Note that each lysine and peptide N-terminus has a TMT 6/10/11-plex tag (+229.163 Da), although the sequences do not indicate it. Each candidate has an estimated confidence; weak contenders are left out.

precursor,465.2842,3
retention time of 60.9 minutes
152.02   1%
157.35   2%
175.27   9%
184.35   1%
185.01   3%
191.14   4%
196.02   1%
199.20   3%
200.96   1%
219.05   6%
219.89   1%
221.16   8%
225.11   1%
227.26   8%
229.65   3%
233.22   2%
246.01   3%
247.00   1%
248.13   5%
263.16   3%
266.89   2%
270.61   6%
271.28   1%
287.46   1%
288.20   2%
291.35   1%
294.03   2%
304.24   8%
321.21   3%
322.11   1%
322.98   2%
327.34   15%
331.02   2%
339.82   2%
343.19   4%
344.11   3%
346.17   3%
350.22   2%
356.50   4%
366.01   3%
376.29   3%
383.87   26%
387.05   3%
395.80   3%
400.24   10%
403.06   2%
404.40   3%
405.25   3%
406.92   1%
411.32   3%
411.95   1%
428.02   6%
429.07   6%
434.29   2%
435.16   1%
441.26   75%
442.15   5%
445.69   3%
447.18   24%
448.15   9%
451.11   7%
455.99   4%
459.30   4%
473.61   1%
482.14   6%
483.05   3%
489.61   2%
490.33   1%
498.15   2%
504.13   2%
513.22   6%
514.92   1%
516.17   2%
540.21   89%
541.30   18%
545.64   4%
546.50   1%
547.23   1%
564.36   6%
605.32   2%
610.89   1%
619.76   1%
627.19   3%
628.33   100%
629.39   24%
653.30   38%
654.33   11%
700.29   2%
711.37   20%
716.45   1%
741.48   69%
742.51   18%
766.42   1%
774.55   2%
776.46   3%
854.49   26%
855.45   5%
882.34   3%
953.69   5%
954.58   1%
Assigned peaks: 175.27 is y1, 304.24 is y2, 327.34 is y5++, 383.87 is y6++, 400.24 is b2, 441.26 is y3 or y7++, 513.22 is b3, 540.21 is y4, 541.30 is y4 13C, 628.33 is b4, 629.39 is b4 13C, 653.30 is y5, 654.33 is y5 13C, 741.48 is b5, 742.51 is b5 13C, 854.49 is b6, 855.45 is b6 13C, 953.69 is b7, 954.58 is b7 13C
Candidates, best first:
1) GILDILVHER, 0.99
Modifications: only the fixed ones
Chemical formula: C60[13C]4H109N16[15N]O17
Error: +1.1 ppm
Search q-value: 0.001
Source protein: Protein ELYS (AHCTF1, Q8WYP5)
Order not shown by the fragments: G1-I2

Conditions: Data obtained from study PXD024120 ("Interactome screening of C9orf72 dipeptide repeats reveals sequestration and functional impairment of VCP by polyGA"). The sample analysed here came from Homo sapiens. The study maps the proximity interactomes of the five C9orf72 dipeptide repeat proteins (polyGA, polyGR, polyPR, polyPA, polyGP; 125 repeats) fused to BioID2 and overexpressed in HEK293T cells, compared with BioID2 alone. Biotinylated proteins were pulled down with streptavidin and quantified in triplicate by TMT multiplexing, and the polyGA–VCP interaction was followed up. Sample details: strain: HEK293T; material: cells; extract: streptavidin pull-down of biotinylated proteins; mixed conditions: BioID2 alone, BioID2-polyGP, -polyGA, -polyPA, -polyGR, -polyPR, pools. The proteins underwent trypsin digestion. MS/MS on Orbitrap Fusion Lumos, fragmentation by CID. MS2 resolution: low (0.5 m/z tolerance).